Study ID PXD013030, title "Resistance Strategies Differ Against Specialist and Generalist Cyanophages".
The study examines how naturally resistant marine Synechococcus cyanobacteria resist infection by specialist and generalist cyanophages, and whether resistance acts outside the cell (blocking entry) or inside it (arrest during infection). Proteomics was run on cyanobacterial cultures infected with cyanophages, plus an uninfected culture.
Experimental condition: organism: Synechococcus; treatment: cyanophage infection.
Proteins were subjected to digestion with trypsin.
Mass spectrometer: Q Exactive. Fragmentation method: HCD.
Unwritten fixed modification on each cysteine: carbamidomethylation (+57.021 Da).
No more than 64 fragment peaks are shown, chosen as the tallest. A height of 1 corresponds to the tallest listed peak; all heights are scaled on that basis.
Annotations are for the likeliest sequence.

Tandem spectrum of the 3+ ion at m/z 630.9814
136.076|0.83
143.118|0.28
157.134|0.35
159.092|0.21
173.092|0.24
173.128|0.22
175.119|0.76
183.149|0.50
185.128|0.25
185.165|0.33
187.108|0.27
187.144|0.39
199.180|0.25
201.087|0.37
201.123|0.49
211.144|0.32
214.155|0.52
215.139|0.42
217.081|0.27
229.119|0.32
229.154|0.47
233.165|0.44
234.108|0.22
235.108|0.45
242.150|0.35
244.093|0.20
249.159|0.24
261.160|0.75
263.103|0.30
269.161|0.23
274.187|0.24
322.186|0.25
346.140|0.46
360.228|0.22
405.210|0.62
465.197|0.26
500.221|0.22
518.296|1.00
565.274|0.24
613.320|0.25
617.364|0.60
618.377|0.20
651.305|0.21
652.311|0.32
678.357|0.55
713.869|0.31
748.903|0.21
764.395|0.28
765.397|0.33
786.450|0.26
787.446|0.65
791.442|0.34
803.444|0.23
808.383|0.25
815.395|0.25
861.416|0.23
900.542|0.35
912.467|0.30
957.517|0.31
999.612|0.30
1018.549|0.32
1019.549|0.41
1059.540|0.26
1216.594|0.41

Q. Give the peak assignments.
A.
- y4, 518.296
- y1, 175.119
- y3, 405.210
- y5, 617.364
- b3-H2O, 346.140
- y11, 1216.594
- y8, 957.517
- y13 2+, 713.869
- y14 2+, 764.395
- b2, 217.081
- b4, 465.197
- y6, 803.444
- imm(W), 159.092

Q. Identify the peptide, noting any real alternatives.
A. DTFTPLSGDGPWVLTER
Estimated confidence: very high, 99%

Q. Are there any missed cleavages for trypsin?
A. No site was missed.